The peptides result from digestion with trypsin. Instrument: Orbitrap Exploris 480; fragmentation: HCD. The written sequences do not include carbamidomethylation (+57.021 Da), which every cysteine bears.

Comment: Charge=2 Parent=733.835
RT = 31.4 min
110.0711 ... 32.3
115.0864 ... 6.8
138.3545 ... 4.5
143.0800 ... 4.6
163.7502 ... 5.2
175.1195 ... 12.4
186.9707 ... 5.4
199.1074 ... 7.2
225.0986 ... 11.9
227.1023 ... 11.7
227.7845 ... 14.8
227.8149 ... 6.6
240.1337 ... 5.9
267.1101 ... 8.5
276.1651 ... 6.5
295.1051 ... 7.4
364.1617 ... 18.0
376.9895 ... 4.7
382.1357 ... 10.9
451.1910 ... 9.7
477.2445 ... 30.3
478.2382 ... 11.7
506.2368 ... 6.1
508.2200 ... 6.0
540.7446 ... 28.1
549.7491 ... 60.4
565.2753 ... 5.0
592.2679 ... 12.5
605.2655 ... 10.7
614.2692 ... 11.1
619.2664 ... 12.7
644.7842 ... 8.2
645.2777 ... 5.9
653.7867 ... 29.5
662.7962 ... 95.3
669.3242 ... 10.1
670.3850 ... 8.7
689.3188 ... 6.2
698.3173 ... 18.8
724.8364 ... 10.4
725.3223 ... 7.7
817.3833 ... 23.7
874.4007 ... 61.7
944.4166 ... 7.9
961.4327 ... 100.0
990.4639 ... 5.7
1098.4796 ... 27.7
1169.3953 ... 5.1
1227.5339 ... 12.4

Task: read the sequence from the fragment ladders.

The precursor sits at m/z 733.835 with charge 2+, so the neutral mass is 1465.655 Da.

y ladder from the C-terminus, baseline water + proton = 19.018:
y1 175.1195: +156.1017 = R
y? 477.2445: +302.1250 = a gap (residues unknown)
y? 592.2679: +115.0234 = D
y? 817.3833: +225.1154 = a mass that would fit P + Q
y? 874.4007: +57.0174 = G
y? 961.4327: +87.0320 = S
y? 1098.4796: +137.0469 = H
y? 1227.5339: +129.0543 = E
MH+ exceeds the last y ion by 239.13, corresponding to a gap (residues unknown)

b-ion series, N-terminus onward, starting at 1.007 (a proton):
b2 143.0800: +142.0727 = tentatively A + A
b3 240.1337: +97.0537 = P
b5 506.2368: +266.1031 = a mass that would fit E + H

These steps get as far as <gap 142.0727>PEHSG<gap 225.1154>D<gap 302.1250>R, leaving the gaps open.

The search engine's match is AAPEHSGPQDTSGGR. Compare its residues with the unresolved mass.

142.0727 = AA (calculated 142.074)
225.1154 = PQ (calculated 225.111)
302.1250 = TSGG (calculated 302.123)
Calculated mass 1465.655 Da; observed 1465.655 Da.

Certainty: confident
Explained peaks:
- y10, 961.43
- y13++, 662.80
- y9, 874.40
- y11++, 549.75
- immonium H, 110.07
- y5, 477.24
- y13-H2O++, 653.79
- y11-H2O++, 540.74
- y11, 1098.48
- y8, 817.38
- y14++, 698.32
- internal-PEH, 364.16
- y6, 592.27
- y12, 1227.53
- y1, 175.12
- internal-HS, 225.10
- internal-PE, 227.10
- a5, 478.24
- y12++, 614.27
- y12-H2O++, 605.27
- prec-H2O++, 724.84
- internal-PEHS, 451.19
- internal-EH, 267.11
- y10-NH3, 944.42
- prec-NH3++, 725.32
- internal-PE-CO, 199.11
- a2, 115.09
- y14-H2O++, 689.32
- b5, 506.24
- b3, 240.13
- b2, 143.08